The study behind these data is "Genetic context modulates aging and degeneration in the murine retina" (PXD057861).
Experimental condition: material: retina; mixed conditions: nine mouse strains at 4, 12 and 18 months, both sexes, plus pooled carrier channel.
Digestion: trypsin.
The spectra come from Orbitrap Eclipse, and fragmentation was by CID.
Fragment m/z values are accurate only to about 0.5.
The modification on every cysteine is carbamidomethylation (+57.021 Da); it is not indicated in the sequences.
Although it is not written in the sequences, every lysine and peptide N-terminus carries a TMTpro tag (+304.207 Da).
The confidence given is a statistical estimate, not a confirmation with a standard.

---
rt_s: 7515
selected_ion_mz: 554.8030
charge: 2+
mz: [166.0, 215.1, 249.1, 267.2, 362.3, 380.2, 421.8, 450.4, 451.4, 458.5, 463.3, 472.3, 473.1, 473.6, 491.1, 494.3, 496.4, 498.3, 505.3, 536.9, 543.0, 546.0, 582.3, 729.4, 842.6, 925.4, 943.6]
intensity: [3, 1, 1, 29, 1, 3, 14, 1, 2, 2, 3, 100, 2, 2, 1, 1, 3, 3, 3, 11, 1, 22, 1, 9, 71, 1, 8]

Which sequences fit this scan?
{"GYGFITF": "99%"}

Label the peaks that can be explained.
166.0 y1, 267.2 y2, 380.2 y3, 546.0 prec-18^2, 729.4 b4, 842.6 b5, 943.6 b6

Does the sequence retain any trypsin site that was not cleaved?
Zero.